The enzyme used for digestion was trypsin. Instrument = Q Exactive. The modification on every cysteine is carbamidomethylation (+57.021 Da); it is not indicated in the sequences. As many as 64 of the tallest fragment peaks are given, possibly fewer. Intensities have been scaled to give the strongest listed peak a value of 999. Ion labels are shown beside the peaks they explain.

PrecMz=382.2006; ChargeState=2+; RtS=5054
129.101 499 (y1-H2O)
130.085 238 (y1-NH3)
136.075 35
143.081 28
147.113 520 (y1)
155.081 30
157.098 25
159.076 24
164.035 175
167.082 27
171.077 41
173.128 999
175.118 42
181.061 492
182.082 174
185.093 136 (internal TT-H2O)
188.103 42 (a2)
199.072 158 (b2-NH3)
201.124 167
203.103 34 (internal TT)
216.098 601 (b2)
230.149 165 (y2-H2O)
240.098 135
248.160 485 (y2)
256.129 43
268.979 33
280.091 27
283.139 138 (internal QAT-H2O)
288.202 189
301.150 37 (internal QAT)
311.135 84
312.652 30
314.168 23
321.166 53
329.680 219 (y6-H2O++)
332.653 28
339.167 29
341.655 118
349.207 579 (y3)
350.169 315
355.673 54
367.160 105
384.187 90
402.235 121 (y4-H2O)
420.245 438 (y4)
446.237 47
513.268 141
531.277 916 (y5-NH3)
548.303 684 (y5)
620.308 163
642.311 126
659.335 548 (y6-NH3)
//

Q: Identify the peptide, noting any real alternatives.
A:
1. SQQATTK, probability 0.98

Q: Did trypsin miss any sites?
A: None.

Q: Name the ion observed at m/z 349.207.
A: Peak m/z 349.207 -> y3: the last 3 residues (TTK), charge 1+.

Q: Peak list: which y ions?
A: y1, y2, y3, y4 and y5.